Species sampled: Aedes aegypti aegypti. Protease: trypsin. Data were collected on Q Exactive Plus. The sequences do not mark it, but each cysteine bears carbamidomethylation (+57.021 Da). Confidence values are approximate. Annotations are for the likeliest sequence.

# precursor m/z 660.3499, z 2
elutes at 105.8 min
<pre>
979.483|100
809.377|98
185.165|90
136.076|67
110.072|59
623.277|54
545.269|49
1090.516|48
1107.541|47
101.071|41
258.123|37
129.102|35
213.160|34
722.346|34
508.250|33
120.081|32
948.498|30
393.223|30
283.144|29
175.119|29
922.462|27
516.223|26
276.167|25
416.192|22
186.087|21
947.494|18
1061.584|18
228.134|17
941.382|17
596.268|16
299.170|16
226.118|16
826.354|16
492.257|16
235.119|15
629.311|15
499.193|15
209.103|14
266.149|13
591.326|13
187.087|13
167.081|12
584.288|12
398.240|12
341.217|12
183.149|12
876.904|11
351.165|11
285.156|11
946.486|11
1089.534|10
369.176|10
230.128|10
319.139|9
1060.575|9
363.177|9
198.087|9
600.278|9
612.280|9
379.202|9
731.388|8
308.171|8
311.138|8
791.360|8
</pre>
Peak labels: y_1 (175.119), y_3 (393.223), y_4 (508.250), y_5 (623.277), y_6 (722.346), y_7 (809.377), y_8 (922.462), y_9 (979.483), y_10 (1107.541), b_2 (213.160), b_3 (341.217), b_4 (398.240), y_7-H2O (791.360), y_10-H2O (1089.534), y_10-NH3 (1090.516), y_10-H2O++ (545.269), a_2 (185.165), internal QG (186.087), internal VQ (228.134), internal VQG (285.156), internal QGL (299.170), immonium Q (101.071), immonium F (120.081)
Leading candidate: IVQGLSVDDFAR (near certain)
PTMs: none
Error: -2.2 ppm
Intensity explained: 54%
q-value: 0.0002
Measured neutral mass: 1318.685 Da
Order not shown by the fragments: I1-V2, F10-A11